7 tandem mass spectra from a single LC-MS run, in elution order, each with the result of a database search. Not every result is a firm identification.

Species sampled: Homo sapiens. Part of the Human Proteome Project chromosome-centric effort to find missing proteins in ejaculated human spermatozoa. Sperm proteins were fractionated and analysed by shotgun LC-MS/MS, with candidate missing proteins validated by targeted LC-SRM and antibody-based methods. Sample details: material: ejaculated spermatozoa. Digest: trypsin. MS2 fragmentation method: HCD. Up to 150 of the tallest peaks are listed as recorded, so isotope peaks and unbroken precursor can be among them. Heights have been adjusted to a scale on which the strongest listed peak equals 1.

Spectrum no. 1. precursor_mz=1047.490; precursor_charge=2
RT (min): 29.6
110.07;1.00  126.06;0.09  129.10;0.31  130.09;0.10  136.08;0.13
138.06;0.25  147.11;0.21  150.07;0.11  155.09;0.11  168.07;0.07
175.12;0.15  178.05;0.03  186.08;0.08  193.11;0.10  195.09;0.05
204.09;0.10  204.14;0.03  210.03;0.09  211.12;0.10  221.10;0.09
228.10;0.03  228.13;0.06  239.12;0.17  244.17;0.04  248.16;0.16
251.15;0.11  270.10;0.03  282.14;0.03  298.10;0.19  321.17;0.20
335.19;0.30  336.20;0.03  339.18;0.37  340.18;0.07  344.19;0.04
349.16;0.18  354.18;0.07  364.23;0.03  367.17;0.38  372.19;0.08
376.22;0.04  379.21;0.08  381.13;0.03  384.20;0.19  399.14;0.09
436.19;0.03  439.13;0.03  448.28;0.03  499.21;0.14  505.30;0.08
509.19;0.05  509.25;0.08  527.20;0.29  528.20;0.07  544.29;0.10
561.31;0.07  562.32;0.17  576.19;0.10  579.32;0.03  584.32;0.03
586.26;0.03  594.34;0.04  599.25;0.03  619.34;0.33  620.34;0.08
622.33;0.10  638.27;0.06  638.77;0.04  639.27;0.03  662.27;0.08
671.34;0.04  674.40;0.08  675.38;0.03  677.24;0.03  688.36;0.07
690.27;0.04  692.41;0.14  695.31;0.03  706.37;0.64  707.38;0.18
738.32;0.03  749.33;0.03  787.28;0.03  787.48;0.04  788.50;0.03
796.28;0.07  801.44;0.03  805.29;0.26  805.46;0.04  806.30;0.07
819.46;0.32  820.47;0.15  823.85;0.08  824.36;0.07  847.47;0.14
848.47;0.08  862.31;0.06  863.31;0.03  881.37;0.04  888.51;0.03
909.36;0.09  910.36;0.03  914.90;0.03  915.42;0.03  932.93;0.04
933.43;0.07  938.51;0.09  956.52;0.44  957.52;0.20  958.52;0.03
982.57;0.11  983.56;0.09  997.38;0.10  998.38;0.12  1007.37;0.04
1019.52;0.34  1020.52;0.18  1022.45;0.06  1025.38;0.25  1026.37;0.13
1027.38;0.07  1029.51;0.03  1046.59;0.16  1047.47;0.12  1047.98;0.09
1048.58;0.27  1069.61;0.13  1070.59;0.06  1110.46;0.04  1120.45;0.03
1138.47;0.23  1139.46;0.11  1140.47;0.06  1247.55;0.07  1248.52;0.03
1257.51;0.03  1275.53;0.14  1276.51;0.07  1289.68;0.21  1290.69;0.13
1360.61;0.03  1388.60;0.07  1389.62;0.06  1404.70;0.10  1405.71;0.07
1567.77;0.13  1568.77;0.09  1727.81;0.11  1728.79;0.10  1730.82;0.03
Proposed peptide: GATHC[Carbamidomethyl]YDGYIHLSGGGLSTK 99%
Mods: carbamidomethylation on C5
Share of listed intensity explained: 64%
Backbone bonds with an ion: 17 of 19
Organism: Homo sapiens
Precursor neutral mass: 2092.965 Da
Ion assignments:
immonium H 110.07
y1-H2O 129.10
y1-NH3 130.09
immonium Y 136.08
y1 147.11
TH-CO internal 211.12
TH-H2O internal 221.10
GGL internal 228.13
TH internal 239.12
y2 248.16
IH internal 251.15
HC[Carbamidomethyl]-CO internal 270.10
HC[Carbamidomethyl] internal 298.10
y3 335.19
y3 M+1 336.20
a4 339.18
a4 M+1 340.18
b4-H2O 349.16
IHL internal 364.23
b4 367.17
THC[Carbamidomethyl] internal 399.14
C[Carbamidomethyl]YD internal 439.13
y4 448.28
a5 499.21
y5 505.30
b5-H2O 509.19
b5 527.20
b5 M+1 528.20
y6 562.32
HC[Carbamidomethyl]YD internal 576.19
y7 619.34
y7 M+1 620.34
b11^2 638.27
b11^2 M+1 638.77
b11^2 M+2 639.27
a6 662.27
y8-H2O 688.36
b6 690.27
y8 706.37
y8 M+1 707.38
b13^2 738.32
b7-H2O 787.28
y9-H2O 801.44
b7 805.29
b7 M+1 806.30
y9 819.46
y9 M+1 820.47
b16^2 823.85
b16^2 M+1 824.36
b8 862.31
b8 M+1 863.31
b18-H2O^2 914.90
y17^2 932.93
y17^2 M+1 933.43
y10-H2O 938.51
y10 956.52
y10 M+1 957.52
y10 M+2 958.52
b9-H2O 1007.37
b9 1025.38
y11 1069.61
a10 1110.46
b10-H2O 1120.45
b10 1138.47
b10 M+1 1139.46
b10 M+2 1140.47
b11-H2O 1257.51
b11 1275.53
y13 1289.68
y13 M+1 1290.69
a12 1360.61
b12 1388.60
y14 1404.70
y14 M+1 1405.71
y15 1567.77
y15 M+1 1568.77
y16 1727.81

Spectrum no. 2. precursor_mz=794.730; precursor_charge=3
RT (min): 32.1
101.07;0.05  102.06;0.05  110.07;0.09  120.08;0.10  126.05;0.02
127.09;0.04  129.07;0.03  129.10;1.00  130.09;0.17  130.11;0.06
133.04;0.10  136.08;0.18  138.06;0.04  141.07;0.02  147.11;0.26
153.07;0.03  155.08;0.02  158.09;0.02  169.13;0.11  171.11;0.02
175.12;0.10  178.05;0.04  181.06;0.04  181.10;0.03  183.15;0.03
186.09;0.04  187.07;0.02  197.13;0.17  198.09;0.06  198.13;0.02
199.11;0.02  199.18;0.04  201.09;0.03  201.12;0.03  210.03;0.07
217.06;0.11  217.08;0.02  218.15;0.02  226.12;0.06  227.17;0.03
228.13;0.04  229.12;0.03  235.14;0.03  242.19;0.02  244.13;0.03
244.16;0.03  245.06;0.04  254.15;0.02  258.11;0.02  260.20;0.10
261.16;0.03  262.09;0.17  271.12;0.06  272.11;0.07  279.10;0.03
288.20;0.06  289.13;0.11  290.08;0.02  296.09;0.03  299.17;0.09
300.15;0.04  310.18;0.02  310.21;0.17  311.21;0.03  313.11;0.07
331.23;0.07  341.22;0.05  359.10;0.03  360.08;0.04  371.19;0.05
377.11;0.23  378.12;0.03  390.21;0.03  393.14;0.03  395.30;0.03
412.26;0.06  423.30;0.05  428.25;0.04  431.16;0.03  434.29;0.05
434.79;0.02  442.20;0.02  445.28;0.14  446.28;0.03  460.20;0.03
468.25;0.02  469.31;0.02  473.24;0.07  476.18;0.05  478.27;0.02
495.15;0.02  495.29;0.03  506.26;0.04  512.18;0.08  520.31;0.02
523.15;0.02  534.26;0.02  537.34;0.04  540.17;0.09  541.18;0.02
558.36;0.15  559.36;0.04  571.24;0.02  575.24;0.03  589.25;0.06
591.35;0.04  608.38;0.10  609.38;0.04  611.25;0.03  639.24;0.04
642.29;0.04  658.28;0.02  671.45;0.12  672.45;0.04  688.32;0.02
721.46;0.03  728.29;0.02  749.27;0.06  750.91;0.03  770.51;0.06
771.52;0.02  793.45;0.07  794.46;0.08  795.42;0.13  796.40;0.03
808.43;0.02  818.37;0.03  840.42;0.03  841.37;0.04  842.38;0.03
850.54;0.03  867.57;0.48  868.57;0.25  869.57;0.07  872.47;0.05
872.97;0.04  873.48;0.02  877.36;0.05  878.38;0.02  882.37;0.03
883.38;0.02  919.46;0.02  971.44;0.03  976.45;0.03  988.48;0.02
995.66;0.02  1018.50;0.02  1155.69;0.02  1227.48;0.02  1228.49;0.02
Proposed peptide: M[Oxidation]NDYVKDSEEC[Carbamidomethyl]KPVIINALK 99%
Mods: oxidation on M1 and carbamidomethylation on C11
Share of listed intensity explained: 61%
Backbone bonds with an ion: 16 of 19
Organism: Homo sapiens
Precursor neutral mass: 2381.168 Da
Ion assignments:
immonium E 102.06
y1-H2O 129.10
y1-NH3 130.09
y1-H2O M+1 130.11
immonium C(cam) 133.04
immonium Y 136.08
y1 147.11
b2-CH4SO 198.09
y2-H2O 242.19
b2-NH3 245.06
y2 260.20
b2 262.09
INA internal 299.17
PVI internal 310.21
PVI internal M+1 311.21
b3-CH4SO 313.11
y3 331.23
IIN internal 341.22
b3-H2O 359.10
b3-NH3 360.08
b3 377.11
b3 M+1 378.12
NDY internal 393.14
IINA internal 412.26
y4-NH3 428.25
y8^2 434.29
y8^2 M+1 434.79
y4 445.28
y4 M+1 446.28
KDSE internal 460.20
b4-CH4SO 476.18
DYVK internal 506.26
a4 512.18
b4-NH3 523.15
PVIIN internal 537.34
b4 540.17
b4 M+1 541.18
y5 558.36
y5 M+1 559.36
b5-CH4SO 575.24
PVIINA internal 608.38
PVIINA internal M+1 609.38
a5 611.25
b5 639.24
y6 671.45
y6 M+1 672.45
y13^2 750.91
y7 770.51
y7 M+1 771.52
y14^2 808.43
b7-CH4SO 818.37
y8-NH3 850.54
y8 867.57
y8 M+1 868.57
y8 M+2 869.57
y15^2 872.47
y15^2 M+1 872.97
y15^2 M+2 873.48
b7 882.37
b7 M+1 883.38
y9 995.66
y10 1155.69
b10 1227.48
b10 M+1 1228.49

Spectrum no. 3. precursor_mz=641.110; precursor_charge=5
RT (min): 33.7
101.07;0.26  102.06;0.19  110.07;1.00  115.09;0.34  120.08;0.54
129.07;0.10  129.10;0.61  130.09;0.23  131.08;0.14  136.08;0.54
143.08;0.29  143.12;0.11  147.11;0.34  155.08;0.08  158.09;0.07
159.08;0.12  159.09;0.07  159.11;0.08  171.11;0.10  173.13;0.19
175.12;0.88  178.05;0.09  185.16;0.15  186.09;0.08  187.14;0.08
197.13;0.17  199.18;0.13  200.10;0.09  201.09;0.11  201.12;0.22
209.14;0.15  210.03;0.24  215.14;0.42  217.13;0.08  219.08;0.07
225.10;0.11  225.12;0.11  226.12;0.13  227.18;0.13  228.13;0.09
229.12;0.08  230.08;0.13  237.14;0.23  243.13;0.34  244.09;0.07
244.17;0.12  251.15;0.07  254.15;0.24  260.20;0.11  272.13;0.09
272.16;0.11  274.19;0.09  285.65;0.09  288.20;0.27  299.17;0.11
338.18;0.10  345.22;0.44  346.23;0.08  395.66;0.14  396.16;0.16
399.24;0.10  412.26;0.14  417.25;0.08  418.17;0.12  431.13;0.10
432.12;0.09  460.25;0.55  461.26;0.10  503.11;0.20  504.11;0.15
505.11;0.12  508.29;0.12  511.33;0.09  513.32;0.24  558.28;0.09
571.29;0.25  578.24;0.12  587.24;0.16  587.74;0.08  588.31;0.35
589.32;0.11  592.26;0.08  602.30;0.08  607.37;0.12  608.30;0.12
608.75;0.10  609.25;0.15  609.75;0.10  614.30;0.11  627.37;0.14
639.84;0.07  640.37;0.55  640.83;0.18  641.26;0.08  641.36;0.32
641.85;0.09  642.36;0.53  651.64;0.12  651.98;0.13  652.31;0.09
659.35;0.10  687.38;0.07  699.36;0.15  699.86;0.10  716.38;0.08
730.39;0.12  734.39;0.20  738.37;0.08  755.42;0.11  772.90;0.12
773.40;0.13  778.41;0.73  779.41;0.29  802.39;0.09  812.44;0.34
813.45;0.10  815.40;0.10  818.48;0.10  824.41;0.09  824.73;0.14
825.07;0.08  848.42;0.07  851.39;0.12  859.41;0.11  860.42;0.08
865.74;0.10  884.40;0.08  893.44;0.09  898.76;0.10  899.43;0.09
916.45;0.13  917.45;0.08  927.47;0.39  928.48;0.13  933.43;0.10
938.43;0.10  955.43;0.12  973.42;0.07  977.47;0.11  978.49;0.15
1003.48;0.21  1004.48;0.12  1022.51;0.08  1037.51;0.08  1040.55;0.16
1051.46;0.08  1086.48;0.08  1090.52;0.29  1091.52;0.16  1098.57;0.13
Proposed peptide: ASLVHVGSRPYTEFPFGQ[Deamidated]HSSGEAAQDAVR 65%; or ASLVHVGSRPYTEFPFGQHSSGEAAQDAVR via the M+1 peak 35%
The 1 Da shift has two readings: isotope or deamidation.
Organism: Homo sapiens
Precursor neutral mass: 3200.514 Da
Ion assignments (top candidate):
immonium Q 101.07
immonium E 102.06
immonium H 110.07
immonium F 120.08
a2 131.08
immonium Y 136.08
y1-NH3 158.09
b2 159.08
y1 175.12
a3 244.17
b3-H2O 254.15
EAA internal 272.13
b3 272.16
y2 274.19
y5-H2O^2 285.65
y3 345.22
y3 M+1 346.23
y4 460.25
y4 M+1 461.26
b5 508.29
y5-NH3 571.29
y5 588.31
y5 M+1 589.32
b6 607.37
y12^2 614.30
y6 659.35
b13^2 699.36
b13^2 M+1 699.86
y7 730.39
b14^2 772.90
b14^2 M+1 773.40
b23^3 824.73
b23^3 M+1 825.07
b24^3 848.42
y24^3 865.74
y25^3 898.76
y9-NH3 899.43
y9 916.45
y9 M+1 917.45
y27^3 977.47
y10 1003.48
y10 M+1 1004.48
y11 1090.52
y11 M+1 1091.52

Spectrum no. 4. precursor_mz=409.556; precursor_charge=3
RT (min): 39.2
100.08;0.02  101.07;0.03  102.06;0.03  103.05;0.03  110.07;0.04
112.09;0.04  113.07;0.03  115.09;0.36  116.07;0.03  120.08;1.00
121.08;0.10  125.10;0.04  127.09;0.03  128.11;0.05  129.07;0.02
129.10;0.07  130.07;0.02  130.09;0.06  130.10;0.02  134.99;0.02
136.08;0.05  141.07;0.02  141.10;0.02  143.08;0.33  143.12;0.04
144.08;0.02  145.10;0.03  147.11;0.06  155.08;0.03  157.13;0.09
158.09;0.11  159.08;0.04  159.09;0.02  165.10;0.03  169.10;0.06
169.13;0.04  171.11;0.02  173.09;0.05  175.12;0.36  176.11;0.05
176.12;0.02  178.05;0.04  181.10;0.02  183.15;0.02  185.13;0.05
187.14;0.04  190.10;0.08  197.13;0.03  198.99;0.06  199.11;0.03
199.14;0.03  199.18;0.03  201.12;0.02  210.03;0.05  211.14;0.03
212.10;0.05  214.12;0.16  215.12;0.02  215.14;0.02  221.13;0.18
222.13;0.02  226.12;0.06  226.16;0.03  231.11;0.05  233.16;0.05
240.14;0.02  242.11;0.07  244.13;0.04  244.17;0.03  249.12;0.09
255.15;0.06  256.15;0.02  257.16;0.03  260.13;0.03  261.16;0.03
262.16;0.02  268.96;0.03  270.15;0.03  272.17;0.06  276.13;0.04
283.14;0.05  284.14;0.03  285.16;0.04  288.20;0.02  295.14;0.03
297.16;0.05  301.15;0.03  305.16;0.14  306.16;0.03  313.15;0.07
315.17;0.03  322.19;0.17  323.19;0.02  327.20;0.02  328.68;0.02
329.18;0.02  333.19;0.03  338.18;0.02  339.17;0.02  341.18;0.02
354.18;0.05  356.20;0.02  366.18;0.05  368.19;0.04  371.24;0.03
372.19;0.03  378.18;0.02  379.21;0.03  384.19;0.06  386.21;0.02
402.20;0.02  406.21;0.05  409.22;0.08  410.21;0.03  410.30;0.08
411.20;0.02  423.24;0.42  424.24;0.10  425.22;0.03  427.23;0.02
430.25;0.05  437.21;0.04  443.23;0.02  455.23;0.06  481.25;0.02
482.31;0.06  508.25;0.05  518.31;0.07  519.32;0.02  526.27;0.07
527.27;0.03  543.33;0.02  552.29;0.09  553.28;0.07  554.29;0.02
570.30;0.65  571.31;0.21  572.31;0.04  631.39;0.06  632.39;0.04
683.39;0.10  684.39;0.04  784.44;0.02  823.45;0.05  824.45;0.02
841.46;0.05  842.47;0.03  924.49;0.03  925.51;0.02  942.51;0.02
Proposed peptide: AAAATGTIFTFR 99%
Mods: none
Share of listed intensity explained: 65%
Backbone bonds with an ion: 10 of 11
Organism: Homo sapiens
Precursor neutral mass: 1225.646 Da
Ion assignments:
immonium R-NH3 112.09
a2 115.09
immonium F 120.08
immonium F M+1 121.08
TG-H2O internal 141.07
b2 143.08
b2 M+1 144.08
AT-CO internal 145.10
AT-H2O internal 155.08
y1-NH3 158.09
TG internal 159.08
AT internal 173.09
y1 175.12
y1 M+1 176.12
TI-CO internal 187.14
TI-H2O internal 197.13
b3 214.12
b3 M+1 215.12
TI internal 215.14
FT-CO internal 221.13
FT-CO internal M+1 222.13
AAT-H2O internal 226.12
FT-H2O internal 231.11
IF-CO internal 233.16
TGT-H2O internal 242.11
AAT internal 244.13
FT internal 249.12
a4 257.16
TGT internal 260.13
IF internal 261.16
b4 285.16
AATG internal 301.15
y2-NH3 305.16
y2-NH3 M+1 306.16
AAAT internal 315.17
y2 322.19
y2 M+1 323.19
y5-H2O^2 333.19
b5-H2O 368.19
b5 386.21
y3-NH3 406.21
y3 423.24
y3 M+1 424.24
b6 443.23
b7-H2O 526.27
b7-H2O M+1 527.27
y4-H2O 552.29
y4-NH3 553.28
y4-NH3 M+1 554.29
y4 570.30
y4 M+1 571.31
y4 M+2 572.31
y5 683.39
y5 M+1 684.39
y6 784.44
y7-H2O 823.45
y7-H2O M+1 824.45
y7 841.46
y7 M+1 842.47
y8-H2O 924.49
y8 942.51

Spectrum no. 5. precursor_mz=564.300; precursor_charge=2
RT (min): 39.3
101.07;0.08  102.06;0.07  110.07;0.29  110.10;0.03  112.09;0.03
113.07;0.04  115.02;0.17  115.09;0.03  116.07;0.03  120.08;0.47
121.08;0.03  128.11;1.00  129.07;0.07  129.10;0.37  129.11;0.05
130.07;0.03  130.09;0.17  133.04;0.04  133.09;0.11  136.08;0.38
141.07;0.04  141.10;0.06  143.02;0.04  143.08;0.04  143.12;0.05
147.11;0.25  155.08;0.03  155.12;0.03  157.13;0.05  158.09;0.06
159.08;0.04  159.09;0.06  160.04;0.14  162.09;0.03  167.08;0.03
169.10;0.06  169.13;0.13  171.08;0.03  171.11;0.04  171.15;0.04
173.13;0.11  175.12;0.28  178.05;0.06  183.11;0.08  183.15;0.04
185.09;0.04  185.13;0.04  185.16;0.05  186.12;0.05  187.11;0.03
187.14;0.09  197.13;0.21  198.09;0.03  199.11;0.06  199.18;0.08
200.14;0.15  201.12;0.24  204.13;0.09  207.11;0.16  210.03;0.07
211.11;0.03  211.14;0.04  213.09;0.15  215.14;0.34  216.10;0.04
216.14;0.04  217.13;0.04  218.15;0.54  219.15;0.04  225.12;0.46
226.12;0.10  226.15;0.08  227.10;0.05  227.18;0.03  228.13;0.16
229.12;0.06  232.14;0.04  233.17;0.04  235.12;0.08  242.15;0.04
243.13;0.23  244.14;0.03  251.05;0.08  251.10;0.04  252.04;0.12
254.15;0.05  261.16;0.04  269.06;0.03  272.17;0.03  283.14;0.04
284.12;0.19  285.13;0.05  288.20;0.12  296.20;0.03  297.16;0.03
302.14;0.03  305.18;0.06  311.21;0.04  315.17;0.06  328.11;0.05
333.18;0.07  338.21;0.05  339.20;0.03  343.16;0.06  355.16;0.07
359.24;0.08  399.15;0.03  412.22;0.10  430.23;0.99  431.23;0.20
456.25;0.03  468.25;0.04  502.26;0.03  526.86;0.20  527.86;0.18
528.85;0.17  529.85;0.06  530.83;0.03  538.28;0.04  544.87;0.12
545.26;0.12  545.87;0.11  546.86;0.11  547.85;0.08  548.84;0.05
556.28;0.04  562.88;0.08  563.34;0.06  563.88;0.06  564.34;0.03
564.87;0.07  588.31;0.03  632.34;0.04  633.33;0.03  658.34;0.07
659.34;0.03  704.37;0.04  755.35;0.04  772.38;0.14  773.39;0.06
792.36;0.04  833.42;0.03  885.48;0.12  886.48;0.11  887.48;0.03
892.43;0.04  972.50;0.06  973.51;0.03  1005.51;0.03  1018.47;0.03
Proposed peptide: [Acetyl]-LSLNIDPDAK 99%
Mods: acetylation on the N-terminus
Share of listed intensity explained: 47%
Backbone bonds with an ion: 9 of 9
Organism: Homo sapiens
Precursor neutral mass: 1126.585 Da
Ion assignments:
a1 128.11
y1-H2O 129.10
a1 M+1 129.11
y1-NH3 130.09
y1 147.11
DP-CO internal 185.09
y2-H2O 200.14
y2-NH3 201.12
DP internal 213.09
a2 215.14
a2 M+1 216.14
y2 218.15
y2 M+1 219.15
b2-H2O 225.12
LN internal 228.13
b2 243.13
b2 M+1 244.14
PDA internal 284.12
PDA internal M+1 285.13
y3-H2O 315.17
DPD internal 328.11
y3 333.18
b3-H2O 338.21
NID internal 343.16
DPDA internal 399.15
y4-H2O 412.22
y4 430.23
y4 M+1 431.23
LNID internal 456.25
y5 545.26
y6 658.34
y6 M+1 659.34
y7-NH3 755.35
y7 772.38
y7 M+1 773.39
y8 885.48
y8 M+1 886.48
y8 M+2 887.48
y9 972.50
y9 M+1 973.51

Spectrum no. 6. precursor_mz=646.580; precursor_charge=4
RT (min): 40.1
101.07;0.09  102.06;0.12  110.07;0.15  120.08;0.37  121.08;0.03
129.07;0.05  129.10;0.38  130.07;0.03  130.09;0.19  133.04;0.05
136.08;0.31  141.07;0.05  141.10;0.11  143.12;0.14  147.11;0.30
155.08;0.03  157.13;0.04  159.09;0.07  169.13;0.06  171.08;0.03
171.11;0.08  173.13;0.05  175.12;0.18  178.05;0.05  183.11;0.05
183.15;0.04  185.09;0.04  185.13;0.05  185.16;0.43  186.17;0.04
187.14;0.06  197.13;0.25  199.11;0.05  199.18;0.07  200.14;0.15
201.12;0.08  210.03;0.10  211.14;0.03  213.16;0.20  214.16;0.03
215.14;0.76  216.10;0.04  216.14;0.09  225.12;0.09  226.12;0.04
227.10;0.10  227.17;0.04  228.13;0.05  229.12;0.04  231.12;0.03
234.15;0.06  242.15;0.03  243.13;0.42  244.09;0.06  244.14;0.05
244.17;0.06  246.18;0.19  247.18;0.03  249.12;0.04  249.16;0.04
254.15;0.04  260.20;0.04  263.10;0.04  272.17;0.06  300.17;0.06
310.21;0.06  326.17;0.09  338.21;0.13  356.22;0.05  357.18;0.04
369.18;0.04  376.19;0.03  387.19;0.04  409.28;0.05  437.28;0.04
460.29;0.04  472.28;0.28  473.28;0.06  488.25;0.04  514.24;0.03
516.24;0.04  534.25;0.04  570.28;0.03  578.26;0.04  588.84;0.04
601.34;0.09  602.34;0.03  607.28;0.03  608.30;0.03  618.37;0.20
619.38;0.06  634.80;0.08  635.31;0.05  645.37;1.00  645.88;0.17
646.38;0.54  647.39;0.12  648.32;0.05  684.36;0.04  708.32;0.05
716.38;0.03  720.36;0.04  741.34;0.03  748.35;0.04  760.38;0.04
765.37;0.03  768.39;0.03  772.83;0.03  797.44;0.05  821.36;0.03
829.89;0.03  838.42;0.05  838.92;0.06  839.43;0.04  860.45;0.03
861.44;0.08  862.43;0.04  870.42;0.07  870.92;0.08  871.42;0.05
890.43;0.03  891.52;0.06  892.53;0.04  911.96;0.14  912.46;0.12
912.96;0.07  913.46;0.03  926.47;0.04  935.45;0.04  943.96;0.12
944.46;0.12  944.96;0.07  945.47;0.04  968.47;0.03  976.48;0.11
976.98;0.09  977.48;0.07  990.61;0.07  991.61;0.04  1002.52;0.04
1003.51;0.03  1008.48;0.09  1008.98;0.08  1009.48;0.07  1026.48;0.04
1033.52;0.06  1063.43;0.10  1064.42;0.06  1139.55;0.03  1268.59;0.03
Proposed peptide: ELLVIEFSSRPGQHELM[Oxidation]EPEVK 90%
Mods: oxidation on M17
Share of listed intensity explained: 41%
Backbone bonds with an ion: 10 of 21
Organism: Homo sapiens
Precursor neutral mass: 2582.291 Da
Ion assignments:
immonium Q 101.07
a1 102.06
immonium H 110.07
immonium F 120.08
immonium F M+1 121.08
y1-H2O 129.10
y1-NH3 130.09
y1 147.11
a2 215.14
a2 M+1 216.14
b2-H2O 225.12
b2 243.13
b2 M+1 244.14
y2 246.18
y2 M+1 247.18
PEV internal 326.17
b3-H2O 338.21
b3 356.22
b4-H2O 437.28
y4 472.28
y4 M+1 473.28
y6-CH4SO 684.36
y6 748.35
y7-CH4SO 797.44
y15-CH4SO^2 838.42
y15-CH4SO^2 M+1 838.92
y7 861.44
y15^2 870.42
y15^2 M+1 870.92
y15^2 M+2 871.42
y16-CH4SO^2 911.96
y16-CH4SO^2 M+1 912.46
y16-CH4SO^2 M+2 912.96
y16-NH3^2 935.45
y16^2 943.96
y16^2 M+1 944.46
y16^2 M+2 944.96
y17-CH4SO^2 976.48
y17-CH4SO^2 M+1 976.98
y17-CH4SO^2 M+2 977.48
y17^2 1008.48
y17^2 M+1 1008.98
y17^2 M+2 1009.48

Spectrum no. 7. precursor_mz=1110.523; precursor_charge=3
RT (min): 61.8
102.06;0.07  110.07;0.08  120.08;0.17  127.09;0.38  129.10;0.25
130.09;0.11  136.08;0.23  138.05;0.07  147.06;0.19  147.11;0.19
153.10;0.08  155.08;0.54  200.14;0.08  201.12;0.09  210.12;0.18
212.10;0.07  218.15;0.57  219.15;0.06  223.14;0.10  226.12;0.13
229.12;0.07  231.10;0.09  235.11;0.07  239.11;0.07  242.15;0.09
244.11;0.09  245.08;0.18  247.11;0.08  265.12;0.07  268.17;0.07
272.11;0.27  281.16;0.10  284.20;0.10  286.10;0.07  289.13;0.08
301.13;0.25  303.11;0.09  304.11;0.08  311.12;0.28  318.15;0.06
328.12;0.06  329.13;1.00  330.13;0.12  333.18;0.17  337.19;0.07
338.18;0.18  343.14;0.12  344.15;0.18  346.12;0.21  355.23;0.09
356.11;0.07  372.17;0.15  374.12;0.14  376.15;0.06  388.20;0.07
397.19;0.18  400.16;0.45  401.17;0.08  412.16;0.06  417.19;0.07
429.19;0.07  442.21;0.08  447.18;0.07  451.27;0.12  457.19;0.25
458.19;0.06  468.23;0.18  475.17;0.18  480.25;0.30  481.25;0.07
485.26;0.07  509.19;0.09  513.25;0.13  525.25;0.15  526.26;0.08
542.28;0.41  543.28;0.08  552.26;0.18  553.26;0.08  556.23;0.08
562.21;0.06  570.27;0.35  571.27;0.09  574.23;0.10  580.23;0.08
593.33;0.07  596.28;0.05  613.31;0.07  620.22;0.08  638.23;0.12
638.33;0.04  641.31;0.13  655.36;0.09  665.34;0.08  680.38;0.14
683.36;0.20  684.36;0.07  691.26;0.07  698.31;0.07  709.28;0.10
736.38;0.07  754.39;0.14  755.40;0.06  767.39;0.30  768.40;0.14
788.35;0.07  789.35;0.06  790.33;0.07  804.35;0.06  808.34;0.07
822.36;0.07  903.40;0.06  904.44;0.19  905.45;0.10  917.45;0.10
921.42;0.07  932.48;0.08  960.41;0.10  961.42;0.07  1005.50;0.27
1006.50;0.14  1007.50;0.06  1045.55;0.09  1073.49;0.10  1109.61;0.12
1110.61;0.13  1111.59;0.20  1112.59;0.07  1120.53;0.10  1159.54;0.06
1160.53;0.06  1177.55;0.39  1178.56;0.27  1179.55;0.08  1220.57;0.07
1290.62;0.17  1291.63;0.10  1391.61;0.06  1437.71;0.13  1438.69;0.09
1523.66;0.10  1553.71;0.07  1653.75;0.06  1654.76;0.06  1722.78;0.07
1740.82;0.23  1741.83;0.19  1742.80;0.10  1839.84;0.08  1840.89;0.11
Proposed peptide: [Carbamyl]-GPMAGILAYTEDEVVSTDFLGDTHSSIFDAK 99%
Mods: carbamylation on the N-terminus
Share of listed intensity explained: 61%
Backbone bonds with an ion: 21 of 30
Organism: Homo sapiens
Precursor neutral mass: 3328.547 Da
Ion assignments:
immonium E 102.06
immonium H 110.07
immonium F 120.08
y1-H2O 129.10
y1-NH3 130.09
immonium Y 136.08
y1 147.11
y2-H2O 200.14
y2-NH3 201.12
y2 218.15
y2 M+1 219.15
EV internal 229.12
TE internal 231.10
AY internal 235.11
TH internal 239.11
AGI internal 242.15
ED internal 245.08
YT-H2O internal 247.11
YT internal 265.12
GIL internal 284.20
STD-H2O internal 286.10
a3 301.13
STD internal 304.11
b3-H2O 311.12
b3 329.13
b3 M+1 330.13
y3 333.18
DEV internal 344.15
AGIL internal 355.23
EDE-H2O internal 356.11
a4 372.17
EDE internal 374.12
b4 400.16
b4 M+1 401.17
a5 429.19
b5 457.19
b5 M+1 458.19
TEDE internal 475.17
y4 480.25
y4 M+1 481.25
YTED internal 509.19
a6 542.28
a6 M+1 543.28
b6-H2O 552.26
b6-H2O M+1 553.26
b6 570.27
b6 M+1 571.27
y5 593.33
a7 655.36
b7-H2O 665.34
b7 683.36
b7 M+1 684.36
b8-H2O 736.38
b8 754.39
b8 M+1 755.40
y7 767.39
y7 M+1 768.40
y8 904.44
y8 M+1 905.45
b9 917.45
y9 1005.50
y9 M+1 1006.50
y9 M+2 1007.50
y10 1120.53
y11-H2O 1159.54
y11-H2O M+1 1160.53
y11 1177.55
y11 M+1 1178.56
y11 M+2 1179.55
y12 1290.62
y12 M+1 1291.63
b13 1391.61
y13 1437.71
y16-H2O 1722.78
y16 1740.82
y16 M+1 1741.83